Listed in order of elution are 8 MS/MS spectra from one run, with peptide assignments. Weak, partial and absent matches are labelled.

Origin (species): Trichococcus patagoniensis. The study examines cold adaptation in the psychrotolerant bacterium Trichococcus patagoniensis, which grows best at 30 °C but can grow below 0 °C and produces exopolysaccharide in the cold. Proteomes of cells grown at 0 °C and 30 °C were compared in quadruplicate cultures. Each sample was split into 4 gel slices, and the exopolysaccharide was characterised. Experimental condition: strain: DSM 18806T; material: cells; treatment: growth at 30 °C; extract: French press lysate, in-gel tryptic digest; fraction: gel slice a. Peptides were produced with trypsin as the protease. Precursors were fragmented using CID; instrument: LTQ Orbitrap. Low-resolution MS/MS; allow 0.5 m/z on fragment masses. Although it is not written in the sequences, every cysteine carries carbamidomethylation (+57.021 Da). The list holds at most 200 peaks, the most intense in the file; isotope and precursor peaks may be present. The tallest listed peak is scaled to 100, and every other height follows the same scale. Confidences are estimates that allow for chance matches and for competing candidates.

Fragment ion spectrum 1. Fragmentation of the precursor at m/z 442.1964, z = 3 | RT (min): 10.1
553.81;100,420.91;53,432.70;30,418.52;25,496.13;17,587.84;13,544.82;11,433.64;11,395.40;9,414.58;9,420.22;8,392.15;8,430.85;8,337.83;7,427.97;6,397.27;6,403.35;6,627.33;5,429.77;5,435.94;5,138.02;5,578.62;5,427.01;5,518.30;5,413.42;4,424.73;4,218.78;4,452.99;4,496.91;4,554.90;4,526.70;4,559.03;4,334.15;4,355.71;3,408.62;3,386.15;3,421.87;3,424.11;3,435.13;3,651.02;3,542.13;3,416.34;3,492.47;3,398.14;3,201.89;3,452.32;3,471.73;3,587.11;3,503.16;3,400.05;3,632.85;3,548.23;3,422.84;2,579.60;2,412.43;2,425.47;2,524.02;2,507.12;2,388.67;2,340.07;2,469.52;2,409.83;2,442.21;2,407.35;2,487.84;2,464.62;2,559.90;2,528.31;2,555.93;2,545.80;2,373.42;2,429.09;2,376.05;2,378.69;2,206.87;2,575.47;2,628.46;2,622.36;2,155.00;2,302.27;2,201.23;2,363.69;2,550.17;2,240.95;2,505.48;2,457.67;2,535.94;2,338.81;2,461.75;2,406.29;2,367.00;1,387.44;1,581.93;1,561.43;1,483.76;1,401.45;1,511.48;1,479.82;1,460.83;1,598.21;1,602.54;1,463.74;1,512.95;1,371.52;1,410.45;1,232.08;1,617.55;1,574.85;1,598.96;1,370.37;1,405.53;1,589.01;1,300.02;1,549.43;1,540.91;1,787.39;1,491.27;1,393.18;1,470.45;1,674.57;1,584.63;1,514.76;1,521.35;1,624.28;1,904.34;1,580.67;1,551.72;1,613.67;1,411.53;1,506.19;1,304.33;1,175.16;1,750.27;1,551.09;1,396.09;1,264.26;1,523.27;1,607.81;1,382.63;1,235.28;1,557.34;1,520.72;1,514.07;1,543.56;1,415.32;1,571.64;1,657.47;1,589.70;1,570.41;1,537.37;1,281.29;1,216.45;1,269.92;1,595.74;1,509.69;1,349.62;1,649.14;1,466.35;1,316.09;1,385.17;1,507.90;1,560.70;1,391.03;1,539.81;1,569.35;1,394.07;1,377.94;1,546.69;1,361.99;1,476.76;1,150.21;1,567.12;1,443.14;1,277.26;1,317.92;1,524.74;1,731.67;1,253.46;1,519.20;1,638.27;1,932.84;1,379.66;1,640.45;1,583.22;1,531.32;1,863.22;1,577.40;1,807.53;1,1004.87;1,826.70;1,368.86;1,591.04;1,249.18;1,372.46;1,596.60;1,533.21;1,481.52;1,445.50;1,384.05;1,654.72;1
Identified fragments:
  337.83 y_5²⁺
  395.40 y_6²⁺ +D
  496.13 y_8²⁺ +SN[Deamidated]
  553.81 y_9²⁺ +D
  627.33 y_10²⁺ +M[Oxidation]
  418.52 y_10³⁺
  334.15 b_3 +AM[Oxidation]D
  420.91 b_4 +S
  544.82 y_9-H2O²⁺
  421.87 b_4 13C
Call: AM[Oxidation]DSN[Deamidated]DLEKER 95%

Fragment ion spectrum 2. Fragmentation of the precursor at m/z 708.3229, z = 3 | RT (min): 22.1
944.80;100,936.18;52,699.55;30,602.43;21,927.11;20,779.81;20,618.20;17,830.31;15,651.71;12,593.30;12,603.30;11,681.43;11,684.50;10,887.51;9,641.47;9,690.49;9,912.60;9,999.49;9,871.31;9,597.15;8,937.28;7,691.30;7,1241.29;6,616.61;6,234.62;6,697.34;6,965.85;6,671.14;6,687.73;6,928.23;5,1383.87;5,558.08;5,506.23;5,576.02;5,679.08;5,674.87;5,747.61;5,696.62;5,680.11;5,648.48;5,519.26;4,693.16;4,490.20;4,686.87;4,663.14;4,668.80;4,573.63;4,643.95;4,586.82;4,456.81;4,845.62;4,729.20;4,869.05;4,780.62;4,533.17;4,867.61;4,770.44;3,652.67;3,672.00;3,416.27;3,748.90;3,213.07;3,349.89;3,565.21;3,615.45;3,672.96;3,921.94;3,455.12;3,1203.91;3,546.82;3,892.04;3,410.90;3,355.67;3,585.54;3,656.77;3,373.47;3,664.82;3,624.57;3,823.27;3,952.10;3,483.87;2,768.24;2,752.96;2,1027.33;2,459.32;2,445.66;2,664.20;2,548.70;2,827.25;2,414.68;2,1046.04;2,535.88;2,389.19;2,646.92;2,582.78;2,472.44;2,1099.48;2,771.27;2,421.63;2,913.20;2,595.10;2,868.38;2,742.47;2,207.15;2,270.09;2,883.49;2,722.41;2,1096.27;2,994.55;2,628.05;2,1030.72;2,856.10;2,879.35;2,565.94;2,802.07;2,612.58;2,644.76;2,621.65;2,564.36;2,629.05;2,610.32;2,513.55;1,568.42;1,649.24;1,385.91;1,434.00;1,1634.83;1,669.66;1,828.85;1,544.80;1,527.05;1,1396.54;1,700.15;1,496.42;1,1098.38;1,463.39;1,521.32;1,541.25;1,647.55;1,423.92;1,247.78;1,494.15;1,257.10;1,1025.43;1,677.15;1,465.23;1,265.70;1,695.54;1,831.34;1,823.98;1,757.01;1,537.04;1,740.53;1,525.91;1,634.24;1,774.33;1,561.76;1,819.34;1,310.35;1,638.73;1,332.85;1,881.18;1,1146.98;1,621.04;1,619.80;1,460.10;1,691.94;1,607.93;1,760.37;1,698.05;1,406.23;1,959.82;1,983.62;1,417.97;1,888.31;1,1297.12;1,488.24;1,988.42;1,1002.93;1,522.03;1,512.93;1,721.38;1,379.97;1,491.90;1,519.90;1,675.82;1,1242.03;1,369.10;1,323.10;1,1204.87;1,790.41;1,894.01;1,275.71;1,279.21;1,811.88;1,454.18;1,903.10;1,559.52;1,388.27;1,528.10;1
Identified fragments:
  912.60 y_9
  779.81 y_15²⁺
  830.31 y_16²⁺ +T
  887.51 y_17²⁺ +N
  944.80 y_18²⁺ +S[Formyl]
  565.21 b_5
  827.25 b_7 +DM[Oxidation]
  1027.33 b_9 +AE
  936.18 y_18-H2O²⁺
  999.49 a_9
Call: AYS[Formyl]NTDM[Oxidation]AEAIGQSVGHTAR 40%; else something unlisted 60%

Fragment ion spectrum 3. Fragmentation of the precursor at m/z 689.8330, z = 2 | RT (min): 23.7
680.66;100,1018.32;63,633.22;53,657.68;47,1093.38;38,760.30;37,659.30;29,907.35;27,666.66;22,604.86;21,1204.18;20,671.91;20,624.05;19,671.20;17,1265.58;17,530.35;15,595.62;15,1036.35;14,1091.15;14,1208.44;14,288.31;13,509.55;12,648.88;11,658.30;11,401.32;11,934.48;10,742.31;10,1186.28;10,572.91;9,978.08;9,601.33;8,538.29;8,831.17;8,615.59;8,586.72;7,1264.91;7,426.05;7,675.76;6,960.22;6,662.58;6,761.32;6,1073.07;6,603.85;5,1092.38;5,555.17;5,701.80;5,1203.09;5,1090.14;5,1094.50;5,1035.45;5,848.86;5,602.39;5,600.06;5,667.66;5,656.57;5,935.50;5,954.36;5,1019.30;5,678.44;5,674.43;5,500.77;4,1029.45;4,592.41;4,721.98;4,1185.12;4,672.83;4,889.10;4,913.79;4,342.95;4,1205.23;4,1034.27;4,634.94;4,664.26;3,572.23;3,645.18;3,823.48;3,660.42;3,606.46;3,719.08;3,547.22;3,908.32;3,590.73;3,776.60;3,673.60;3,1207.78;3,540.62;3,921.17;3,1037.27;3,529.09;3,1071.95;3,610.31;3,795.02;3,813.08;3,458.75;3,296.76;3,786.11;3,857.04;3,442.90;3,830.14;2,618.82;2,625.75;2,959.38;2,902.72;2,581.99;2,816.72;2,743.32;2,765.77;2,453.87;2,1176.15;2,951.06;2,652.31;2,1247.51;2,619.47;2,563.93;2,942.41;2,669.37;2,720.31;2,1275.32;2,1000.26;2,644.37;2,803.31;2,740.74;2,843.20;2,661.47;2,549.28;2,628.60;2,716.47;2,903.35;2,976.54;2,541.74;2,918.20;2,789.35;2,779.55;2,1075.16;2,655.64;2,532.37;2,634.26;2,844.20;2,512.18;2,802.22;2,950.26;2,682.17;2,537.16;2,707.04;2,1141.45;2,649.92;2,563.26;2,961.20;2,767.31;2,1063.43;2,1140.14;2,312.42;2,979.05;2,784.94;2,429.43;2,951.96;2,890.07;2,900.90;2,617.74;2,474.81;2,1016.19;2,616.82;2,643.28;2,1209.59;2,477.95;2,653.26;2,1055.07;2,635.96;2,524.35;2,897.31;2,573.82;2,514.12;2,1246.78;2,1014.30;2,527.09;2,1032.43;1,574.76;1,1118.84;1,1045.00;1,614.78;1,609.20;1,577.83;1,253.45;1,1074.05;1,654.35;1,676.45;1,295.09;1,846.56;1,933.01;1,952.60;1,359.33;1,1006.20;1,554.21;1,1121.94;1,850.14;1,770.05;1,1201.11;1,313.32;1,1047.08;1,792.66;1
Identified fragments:
  288.31 y_2 +IR
  401.32 y_3 +I
  530.35 y_4 +E
  659.30 y_5 +E
  760.30 y_6 +T
  907.35 y_7 +M[Oxidation]
  1036.35 y_8 +T[Formyl]
  1093.38 y_9 +G
  1208.44 y_10 +D
  604.86 y_10²⁺
  1265.58 y_11 +G
  633.22 y_11²⁺
  342.95 b_4
  978.08 b_9
  1091.15 b_10 +I
  742.31 y_6-H2O
  1247.51 y_11-H2O
  831.17 b_8-H2O
  960.22 b_9-H2O
  680.66 parent-H2O²⁺
  660.42 y_5 13C
  761.32 y_6 13C
  908.32 y_7 13C
  961.20 b_9-H2O 13C
  979.05 b_9 13C
  1037.27 y_8 13C
  1094.50 y_9 13C
  1209.59 y_10 13C
Call: IGDGT[Formyl]M[Oxidation]TEEIIR 90%

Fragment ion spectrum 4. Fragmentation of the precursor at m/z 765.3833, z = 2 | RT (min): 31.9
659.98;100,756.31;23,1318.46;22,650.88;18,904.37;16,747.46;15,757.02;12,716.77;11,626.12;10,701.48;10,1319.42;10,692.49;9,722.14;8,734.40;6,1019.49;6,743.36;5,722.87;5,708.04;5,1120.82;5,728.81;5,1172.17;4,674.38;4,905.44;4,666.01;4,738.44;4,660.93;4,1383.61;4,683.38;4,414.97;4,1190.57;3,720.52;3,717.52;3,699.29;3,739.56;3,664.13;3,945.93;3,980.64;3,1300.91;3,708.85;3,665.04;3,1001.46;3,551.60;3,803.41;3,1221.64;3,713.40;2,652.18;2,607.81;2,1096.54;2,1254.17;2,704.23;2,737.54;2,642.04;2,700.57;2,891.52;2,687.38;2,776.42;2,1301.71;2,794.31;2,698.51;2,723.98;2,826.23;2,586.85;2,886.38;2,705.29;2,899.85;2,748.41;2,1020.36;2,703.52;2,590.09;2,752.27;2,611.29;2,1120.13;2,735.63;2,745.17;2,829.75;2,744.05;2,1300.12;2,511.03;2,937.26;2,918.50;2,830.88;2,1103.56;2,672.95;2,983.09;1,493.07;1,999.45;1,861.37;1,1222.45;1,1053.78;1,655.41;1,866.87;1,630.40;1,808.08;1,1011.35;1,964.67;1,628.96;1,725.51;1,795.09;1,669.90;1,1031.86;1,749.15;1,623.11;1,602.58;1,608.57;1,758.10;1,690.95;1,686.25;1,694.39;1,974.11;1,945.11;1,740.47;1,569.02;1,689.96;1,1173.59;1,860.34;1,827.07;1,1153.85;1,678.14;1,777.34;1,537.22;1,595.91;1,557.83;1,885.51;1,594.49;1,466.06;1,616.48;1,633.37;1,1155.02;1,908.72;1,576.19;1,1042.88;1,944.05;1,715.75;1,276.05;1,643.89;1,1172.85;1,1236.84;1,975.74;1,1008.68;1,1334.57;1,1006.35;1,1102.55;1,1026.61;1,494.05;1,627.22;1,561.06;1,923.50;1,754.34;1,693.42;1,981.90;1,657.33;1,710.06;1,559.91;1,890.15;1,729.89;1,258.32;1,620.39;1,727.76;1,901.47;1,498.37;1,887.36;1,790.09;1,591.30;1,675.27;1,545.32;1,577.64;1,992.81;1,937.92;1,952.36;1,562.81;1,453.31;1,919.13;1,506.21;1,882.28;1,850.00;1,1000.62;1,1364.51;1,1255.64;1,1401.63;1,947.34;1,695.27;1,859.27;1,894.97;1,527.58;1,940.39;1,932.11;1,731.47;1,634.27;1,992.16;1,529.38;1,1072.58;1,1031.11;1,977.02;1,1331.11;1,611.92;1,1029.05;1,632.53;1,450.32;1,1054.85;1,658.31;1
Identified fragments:
  704.23 y_6
  803.41 y_7 +V
  904.37 y_8 +T
  1019.49 y_9 +D
  1221.64 y_11 +TT
  1318.46 y_12 +P
  659.98 y_12²⁺
  716.77 y_13²⁺ +N
  626.12 b_6
  1096.54 b_10
  1383.61 b_13 +GTE
  692.49 b_13²⁺
  687.38 y_6-NH3
  1001.46 y_9-H2O
  650.88 y_12-H2O²⁺
  699.29 a_7
  756.31 parent-H2O²⁺
  627.22 b_6 13C
  905.44 y_8 13C
  1020.36 y_9 13C
  1222.45 y_11 13C
  1319.42 y_12 13C
Call: PNPTTDTVNRGTEK 99%

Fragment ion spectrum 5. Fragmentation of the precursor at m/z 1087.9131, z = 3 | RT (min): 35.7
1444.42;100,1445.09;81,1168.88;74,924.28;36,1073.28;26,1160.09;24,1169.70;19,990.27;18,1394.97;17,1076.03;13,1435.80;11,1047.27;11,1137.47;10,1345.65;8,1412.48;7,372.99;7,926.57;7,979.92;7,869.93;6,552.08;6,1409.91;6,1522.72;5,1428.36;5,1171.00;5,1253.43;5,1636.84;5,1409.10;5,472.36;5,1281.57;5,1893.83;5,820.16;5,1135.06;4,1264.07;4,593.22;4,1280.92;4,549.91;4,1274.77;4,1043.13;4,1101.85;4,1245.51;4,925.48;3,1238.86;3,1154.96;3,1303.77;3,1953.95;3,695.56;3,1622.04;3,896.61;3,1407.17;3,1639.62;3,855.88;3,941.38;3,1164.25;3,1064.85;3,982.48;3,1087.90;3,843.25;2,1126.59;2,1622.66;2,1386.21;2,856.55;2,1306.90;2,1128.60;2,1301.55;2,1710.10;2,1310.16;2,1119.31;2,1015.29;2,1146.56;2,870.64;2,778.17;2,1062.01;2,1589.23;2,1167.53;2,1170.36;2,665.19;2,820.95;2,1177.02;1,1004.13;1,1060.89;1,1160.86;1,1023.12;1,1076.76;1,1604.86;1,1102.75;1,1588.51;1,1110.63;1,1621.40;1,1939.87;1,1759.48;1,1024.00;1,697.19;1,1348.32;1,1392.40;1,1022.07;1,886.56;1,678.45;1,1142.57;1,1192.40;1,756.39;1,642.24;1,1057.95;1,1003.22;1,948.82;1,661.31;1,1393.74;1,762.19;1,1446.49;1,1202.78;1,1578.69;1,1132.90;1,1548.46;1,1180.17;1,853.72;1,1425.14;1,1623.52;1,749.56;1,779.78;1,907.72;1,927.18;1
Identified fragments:
  372.99 y_3 +PEK
  924.28 y_9
  1281.57 y_13
  1135.06 y_22²⁺
  1639.62 b_15
  869.93 b_16²⁺ +V
  926.57 b_17²⁺ +L
  990.27 b_18²⁺ +Q
  1047.27 b_19²⁺ +N
  1076.03 b_20²⁺ +G
  1168.88 b_22²⁺ +SV
  1310.16 b_25²⁺ +PAN
  1394.97 b_27²⁺ +GL
  1444.42 b_28²⁺ +V
  1622.66 b_15-NH3
  1160.09 b_22-H2O²⁺
  1435.80 b_28-H2O²⁺
  1623.52 b_15-NH3 13C
Call: KALAM[Oxidation]AFDKQAYADVVLQNGSVPANGLVPEK with an M+1 precursor 90%

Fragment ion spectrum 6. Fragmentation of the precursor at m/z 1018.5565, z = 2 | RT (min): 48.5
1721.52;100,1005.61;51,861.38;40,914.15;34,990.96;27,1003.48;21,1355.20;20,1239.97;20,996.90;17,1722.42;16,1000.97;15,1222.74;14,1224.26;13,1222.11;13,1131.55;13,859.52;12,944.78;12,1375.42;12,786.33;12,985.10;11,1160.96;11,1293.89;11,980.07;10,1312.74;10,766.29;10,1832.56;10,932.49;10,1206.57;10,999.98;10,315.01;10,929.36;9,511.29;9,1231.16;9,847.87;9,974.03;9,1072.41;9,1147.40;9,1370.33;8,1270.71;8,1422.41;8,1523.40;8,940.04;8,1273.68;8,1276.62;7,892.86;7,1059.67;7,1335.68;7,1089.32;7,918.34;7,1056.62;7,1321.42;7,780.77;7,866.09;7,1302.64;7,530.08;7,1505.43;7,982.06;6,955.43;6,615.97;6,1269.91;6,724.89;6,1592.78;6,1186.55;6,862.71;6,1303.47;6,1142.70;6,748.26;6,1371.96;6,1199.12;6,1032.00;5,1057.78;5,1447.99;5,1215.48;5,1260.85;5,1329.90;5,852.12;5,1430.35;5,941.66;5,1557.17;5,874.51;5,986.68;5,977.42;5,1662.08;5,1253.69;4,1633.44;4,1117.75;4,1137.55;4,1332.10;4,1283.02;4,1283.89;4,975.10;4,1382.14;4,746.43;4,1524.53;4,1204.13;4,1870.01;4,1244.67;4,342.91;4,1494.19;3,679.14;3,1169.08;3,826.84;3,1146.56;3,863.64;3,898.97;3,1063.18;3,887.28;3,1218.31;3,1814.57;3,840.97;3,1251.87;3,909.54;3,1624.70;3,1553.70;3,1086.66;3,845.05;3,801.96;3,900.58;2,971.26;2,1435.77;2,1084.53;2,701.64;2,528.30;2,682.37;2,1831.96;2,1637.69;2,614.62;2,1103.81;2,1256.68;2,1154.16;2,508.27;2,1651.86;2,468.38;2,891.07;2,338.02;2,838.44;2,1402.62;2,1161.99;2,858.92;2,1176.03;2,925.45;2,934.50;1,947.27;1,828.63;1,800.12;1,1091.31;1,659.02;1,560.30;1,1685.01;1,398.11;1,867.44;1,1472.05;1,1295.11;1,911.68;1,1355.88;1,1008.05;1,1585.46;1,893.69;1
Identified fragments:
  679.14 y_6
  766.29 y_7 +S
  1222.74 y_11
  1335.68 y_12 +I
  1624.70 y_15 +TTS
  1721.52 y_16 +P
  861.38 y_16²⁺
  315.01 b_3 +NSI
  1056.62 b_10
  1270.71 b_12 +IT
  748.26 y_7-H2O
  1253.69 b_12-NH3
  1553.70 b_15-NH3
  786.33 a_8
  1057.78 b_10 13C
  1722.42 y_16 13C
Call: NSIPTTSILT[Formyl]ITSNVVYGK 65%; else something unlisted 35%

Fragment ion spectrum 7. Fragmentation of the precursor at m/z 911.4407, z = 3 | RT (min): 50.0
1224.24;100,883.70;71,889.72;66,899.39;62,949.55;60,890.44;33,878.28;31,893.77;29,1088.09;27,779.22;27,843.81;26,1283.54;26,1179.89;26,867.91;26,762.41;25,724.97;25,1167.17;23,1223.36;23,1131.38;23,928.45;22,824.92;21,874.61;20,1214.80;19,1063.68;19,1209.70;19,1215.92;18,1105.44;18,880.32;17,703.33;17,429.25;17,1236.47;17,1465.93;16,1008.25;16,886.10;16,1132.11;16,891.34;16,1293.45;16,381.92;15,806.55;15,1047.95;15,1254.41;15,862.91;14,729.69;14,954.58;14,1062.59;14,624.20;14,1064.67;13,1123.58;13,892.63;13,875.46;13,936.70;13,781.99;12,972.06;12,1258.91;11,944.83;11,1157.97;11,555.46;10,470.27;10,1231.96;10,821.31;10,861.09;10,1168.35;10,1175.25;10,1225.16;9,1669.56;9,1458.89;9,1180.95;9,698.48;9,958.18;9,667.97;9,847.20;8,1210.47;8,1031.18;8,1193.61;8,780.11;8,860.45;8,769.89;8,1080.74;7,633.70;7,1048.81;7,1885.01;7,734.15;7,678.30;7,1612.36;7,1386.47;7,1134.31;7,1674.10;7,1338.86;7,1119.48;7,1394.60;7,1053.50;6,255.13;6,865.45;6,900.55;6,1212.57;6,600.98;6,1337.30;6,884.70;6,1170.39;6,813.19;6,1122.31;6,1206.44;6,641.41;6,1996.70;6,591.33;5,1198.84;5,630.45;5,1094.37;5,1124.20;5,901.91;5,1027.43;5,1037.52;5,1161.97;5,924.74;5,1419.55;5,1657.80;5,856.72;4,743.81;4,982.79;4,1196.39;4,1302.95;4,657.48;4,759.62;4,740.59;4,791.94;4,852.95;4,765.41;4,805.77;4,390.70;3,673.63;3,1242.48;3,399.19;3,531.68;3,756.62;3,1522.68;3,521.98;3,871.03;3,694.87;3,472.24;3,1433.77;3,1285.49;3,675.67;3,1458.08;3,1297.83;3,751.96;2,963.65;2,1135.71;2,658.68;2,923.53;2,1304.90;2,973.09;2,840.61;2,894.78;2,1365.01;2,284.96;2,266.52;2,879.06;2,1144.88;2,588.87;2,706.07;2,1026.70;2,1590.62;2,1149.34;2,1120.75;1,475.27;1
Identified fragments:
  555.46 y_5
  779.22 y_7 +SH
  892.63 y_8 +I
  949.55 y_9 +G
  1062.59 y_10 +L
  1209.70 y_11 +F
  1465.93 y_14 +ANA
  936.70 y_18²⁺
  972.06 y_19²⁺ +A
  1037.52 y_20²⁺ +M
  1088.09 y_21²⁺ +T
  1131.38 y_22²⁺ +S
  1167.17 y_23²⁺ +A
  1224.24 y_24²⁺ +N
  399.19 b_3 +M[Oxidation]HN
  470.27 b_4 +A
  860.45 b_8
  1119.48 b_11 +GMA
  1522.68 b_15
  1669.56 b_16 +F
  1293.45 b_25²⁺
  899.39 b_9-H2O
  780.11 y_7 13C
  900.55 b_9-H2O 13C
Call: M[Oxidation]HNASTMAGMAFANAFLGISHSIAHK with an M+1 precursor 98%

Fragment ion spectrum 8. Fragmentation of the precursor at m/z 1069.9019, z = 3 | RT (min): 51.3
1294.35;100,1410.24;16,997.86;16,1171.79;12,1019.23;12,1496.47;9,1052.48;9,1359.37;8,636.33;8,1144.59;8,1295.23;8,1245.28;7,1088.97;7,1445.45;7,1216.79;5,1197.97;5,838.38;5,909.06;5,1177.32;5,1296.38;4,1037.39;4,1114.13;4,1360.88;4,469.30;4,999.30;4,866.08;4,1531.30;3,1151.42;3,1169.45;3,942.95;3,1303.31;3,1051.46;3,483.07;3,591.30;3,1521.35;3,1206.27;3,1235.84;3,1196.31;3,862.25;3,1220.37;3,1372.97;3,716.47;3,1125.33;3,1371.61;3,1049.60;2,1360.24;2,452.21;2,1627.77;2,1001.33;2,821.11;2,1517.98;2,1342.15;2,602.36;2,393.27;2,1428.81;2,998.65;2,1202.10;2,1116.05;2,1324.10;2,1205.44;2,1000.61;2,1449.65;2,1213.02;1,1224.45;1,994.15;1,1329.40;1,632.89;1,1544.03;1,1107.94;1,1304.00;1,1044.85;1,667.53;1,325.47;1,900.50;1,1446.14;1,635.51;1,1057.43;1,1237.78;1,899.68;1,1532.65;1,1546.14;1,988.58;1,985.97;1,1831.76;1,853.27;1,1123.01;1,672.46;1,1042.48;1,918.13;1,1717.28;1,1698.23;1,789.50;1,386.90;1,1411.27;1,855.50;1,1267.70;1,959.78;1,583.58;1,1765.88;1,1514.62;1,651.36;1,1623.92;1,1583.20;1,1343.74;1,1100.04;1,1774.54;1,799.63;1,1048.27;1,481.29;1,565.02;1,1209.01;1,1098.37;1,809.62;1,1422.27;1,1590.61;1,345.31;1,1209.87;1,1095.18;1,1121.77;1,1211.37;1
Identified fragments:
  1052.48 y_9
  1151.42 y_10 +V
  909.06 y_17²⁺
  1001.33 y_19²⁺ +AL
  1196.31 y_22²⁺ +YLN
  1294.35 y_24²⁺ +PV
  1359.37 y_25²⁺ +M
  1410.24 y_26²⁺ +T
  1496.47 y_28²⁺ +TA
  997.86 y_28³⁺
  716.47 b_7
  1019.23 b_20-H2O²⁺
Call: TLTATMPVYLNALSGEGVHVVTVNEYLASR with an M+2 precursor 90%